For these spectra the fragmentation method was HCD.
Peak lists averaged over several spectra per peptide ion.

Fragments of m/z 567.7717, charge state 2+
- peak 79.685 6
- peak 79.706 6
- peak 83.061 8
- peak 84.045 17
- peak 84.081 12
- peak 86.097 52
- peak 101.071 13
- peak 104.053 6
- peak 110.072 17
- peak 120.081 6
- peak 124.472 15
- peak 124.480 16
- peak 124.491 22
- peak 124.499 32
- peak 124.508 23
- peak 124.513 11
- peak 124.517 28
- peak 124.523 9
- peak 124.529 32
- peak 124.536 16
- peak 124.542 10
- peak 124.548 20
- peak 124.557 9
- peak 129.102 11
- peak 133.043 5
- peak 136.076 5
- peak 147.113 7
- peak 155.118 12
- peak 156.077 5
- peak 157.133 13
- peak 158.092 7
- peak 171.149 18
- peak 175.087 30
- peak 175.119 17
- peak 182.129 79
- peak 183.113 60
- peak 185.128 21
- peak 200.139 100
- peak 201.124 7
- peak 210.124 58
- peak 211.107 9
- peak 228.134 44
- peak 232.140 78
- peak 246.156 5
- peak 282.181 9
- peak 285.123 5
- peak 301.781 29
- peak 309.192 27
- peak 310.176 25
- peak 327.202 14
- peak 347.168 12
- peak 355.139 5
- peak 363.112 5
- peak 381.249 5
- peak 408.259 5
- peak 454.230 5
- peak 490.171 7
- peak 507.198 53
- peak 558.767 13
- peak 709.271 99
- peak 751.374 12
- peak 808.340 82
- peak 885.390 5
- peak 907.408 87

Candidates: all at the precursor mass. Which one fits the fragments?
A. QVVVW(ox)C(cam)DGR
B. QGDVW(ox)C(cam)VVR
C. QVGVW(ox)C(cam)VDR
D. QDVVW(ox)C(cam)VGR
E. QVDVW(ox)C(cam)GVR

Selected: A, QVVVW(ox)C(cam)DGR.

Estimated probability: 0.99
Annotated peaks:
84.05  Imm-Q-NH3
101.07  a1
133.04  Imm-C(cam)
158.09  y1-NH3
175.12  y1
200.14  a2
210.12  b2-H2O
211.11  b2-NH3
228.13  b2
232.14  y2
309.19  b3-H2O
310.18  b3-NH3
327.20  b3
347.17  y3
355.14  y5^2+
363.11  internal W(ox)C(cam)
408.26  b4-H2O
490.17  y4-NH3
507.20  y4
558.77  precursor-H2O^2+
709.27  y5
808.34  y6
885.39  b7-H2O
907.41  y7